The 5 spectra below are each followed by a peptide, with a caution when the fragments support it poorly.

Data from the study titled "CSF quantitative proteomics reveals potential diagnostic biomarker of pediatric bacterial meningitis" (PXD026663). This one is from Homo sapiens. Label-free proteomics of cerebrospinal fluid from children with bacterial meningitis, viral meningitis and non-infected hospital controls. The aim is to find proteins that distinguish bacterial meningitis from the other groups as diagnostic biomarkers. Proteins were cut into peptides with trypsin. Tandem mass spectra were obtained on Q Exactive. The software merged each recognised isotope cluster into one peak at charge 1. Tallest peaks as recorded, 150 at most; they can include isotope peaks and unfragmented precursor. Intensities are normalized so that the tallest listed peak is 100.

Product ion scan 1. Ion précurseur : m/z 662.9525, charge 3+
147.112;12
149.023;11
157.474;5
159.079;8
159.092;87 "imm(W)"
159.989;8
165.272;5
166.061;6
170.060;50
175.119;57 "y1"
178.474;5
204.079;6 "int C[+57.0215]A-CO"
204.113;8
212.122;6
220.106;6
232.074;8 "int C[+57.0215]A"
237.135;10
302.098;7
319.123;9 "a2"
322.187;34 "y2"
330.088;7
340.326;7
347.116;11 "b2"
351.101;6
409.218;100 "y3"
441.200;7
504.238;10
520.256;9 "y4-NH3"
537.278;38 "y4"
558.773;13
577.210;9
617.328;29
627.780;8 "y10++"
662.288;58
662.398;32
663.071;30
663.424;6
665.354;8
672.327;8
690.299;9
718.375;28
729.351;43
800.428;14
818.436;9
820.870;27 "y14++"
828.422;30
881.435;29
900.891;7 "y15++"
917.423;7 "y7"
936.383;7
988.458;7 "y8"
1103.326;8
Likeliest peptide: WC[+57.0215]AVSEHEATKC[+47.9847]QSFR, 85%

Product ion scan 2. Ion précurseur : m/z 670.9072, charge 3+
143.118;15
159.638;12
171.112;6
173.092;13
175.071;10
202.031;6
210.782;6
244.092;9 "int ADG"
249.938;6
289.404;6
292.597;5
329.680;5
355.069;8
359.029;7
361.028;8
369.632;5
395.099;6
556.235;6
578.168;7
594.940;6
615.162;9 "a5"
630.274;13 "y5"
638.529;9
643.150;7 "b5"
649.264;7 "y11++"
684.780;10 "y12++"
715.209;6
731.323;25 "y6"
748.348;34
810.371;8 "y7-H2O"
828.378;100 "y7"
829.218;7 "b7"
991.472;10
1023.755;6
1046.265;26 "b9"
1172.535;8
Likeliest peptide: C[+39.9949]DC[+57.0215]SHADGC[+57.0215]HPTTGHC[+57.0215]R, 35%

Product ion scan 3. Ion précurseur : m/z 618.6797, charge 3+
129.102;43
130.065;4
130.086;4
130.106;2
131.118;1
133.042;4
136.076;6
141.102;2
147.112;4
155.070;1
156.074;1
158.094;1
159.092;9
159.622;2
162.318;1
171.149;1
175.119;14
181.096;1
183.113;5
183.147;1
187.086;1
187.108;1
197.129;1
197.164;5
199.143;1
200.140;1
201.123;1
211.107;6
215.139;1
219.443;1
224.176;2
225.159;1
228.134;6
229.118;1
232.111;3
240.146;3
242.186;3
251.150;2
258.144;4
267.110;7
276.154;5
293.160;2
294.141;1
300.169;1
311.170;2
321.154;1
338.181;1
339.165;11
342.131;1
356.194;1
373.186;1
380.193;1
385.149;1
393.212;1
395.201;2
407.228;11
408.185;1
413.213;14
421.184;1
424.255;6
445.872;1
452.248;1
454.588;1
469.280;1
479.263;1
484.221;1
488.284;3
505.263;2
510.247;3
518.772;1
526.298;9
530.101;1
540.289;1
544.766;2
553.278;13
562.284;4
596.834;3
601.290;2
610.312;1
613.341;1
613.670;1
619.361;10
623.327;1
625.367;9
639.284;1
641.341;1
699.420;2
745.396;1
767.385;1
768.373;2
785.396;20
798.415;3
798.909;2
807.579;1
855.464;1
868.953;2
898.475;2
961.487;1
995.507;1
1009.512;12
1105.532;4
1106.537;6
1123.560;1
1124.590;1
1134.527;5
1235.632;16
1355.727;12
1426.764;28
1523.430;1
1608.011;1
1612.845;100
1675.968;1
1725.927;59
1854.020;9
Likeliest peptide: unidentified

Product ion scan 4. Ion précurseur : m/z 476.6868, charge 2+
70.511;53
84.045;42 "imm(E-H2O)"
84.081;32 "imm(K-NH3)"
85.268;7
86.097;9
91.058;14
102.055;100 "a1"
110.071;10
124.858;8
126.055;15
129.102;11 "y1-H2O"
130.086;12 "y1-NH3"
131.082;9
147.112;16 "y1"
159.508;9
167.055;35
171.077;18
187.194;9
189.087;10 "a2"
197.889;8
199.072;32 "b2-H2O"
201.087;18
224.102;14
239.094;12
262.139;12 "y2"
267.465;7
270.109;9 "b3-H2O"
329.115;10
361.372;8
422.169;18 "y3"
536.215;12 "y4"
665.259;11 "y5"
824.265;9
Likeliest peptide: ESAENC[+57.0215]DK, 99%

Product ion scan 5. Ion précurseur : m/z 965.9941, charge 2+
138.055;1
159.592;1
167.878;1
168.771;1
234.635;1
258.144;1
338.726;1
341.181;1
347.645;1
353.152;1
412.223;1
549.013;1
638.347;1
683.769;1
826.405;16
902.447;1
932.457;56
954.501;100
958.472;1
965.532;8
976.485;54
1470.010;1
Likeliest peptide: no peptide assigned